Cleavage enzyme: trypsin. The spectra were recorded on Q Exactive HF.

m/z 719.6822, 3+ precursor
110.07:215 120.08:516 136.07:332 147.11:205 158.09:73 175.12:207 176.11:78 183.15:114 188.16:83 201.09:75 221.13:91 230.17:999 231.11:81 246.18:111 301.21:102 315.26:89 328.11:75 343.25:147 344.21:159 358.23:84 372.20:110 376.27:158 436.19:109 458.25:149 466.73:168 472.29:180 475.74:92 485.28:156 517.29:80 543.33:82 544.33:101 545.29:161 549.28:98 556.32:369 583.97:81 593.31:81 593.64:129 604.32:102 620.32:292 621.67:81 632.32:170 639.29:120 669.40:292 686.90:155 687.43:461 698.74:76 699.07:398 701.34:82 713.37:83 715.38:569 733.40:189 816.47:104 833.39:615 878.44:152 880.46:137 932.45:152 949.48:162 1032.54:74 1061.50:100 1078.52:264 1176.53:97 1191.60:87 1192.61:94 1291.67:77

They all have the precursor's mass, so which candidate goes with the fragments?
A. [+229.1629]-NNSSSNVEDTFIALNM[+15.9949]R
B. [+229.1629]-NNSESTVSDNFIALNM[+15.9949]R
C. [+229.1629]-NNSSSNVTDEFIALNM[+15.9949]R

[+229.1629]-NNSSSNVEDTFIALNM[+15.9949]R, choice A. b and y ions with a match: 14 for A, 9 for B and 12 for C.

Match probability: 0.99
Interpreted peaks: 175.12 (y1), 436.19 (y3), 549.28 (y4), 620.32 (y5), 733.40 (y6), 880.46 (y7), 344.21 (b1), 458.25 (b2), 545.29 (b3), 632.32 (b4), 833.39 (b6), 932.45 (b7), 1061.50 (b8), 1176.53 (b9), 158.09 (y1-NH3), 372.20 (y3-CH4SO), 485.28 (y4-CH4SO), 556.32 (y5-CH4SO), 669.40 (y6-CH4SO), 816.47 (y7-CH4SO), 1032.54 (y9-CH4SO), 1078.52 (y9-H2O), 701.34 (b5-H2O), 517.29 (a3), 604.32 (a4), 120.08 (Imm-F), 230.17 (cleaved tag)